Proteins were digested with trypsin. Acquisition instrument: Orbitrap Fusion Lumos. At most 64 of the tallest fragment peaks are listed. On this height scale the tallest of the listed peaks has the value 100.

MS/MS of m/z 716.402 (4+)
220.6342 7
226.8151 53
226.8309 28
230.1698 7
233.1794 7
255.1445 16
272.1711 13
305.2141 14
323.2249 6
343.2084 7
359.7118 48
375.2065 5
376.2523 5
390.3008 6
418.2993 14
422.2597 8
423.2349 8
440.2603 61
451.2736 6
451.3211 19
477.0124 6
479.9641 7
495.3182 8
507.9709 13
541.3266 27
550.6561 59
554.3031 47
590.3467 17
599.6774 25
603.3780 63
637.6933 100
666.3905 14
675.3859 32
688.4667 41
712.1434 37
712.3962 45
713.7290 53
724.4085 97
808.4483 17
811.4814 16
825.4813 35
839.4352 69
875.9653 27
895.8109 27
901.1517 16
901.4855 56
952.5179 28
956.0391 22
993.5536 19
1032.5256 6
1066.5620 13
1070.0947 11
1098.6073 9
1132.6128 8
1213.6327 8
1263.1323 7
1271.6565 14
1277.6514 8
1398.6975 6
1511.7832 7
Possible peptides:
- [TMTpro]-RAADNK[TMTpro]SLGQFNLDGINPAPR (confidence 99%)
Modifications: a TMTpro tag on the N-terminus and a TMTpro tag on K6
Assignments:
220.6342 7 y4^2
226.8151 53 none
226.8309 28 none
230.1698 7 none
233.1794 7 none
255.1445 16 y2-NH3
272.1711 13 y2
305.2141 14 tag ion
323.2249 6 none
343.2084 7 y3
359.7118 48 b4^2
375.2065 5 none
376.2523 5 none
390.3008 6 none
418.2993 14 none
422.2597 8 b6^3
423.2349 8 y4-NH3
440.2603 61 y4
451.2736 6 b7^3
451.3211 19 none
477.0124 6 none
479.9641 7 none
495.3182 8 none
507.9709 13 b9^3
541.3266 27 none
550.6561 59 b10^3
554.3031 47 y5
590.3467 17 none
599.6774 25 b11^3
603.3780 63 none
637.6933 100 b12^3
666.3905 14 none
675.3859 32 b13^3
688.4667 41 none
712.1434 37 precursor-NH3^4
712.3962 45 precursor-NH3^4 13C
713.7290 53 b14^3
724.4085 97 y7
808.4483 17 b17^3
811.4814 16 none
825.4813 35 b10^2
839.4352 69 y8
875.9653 27 none
895.8109 27 none
901.1517 16 none
901.4855 56 none
952.5179 28 y9
956.0391 22 b12^2
993.5536 19 none
1032.5256 6 none
1066.5620 13 y10
1070.0947 11 b14^2
1098.6073 9 b15^2
1132.6128 8 none
1213.6327 8 y11
1263.1323 7 none
1271.6565 14 none
1277.6514 8 none
1398.6975 6 y13
1511.7832 7 y14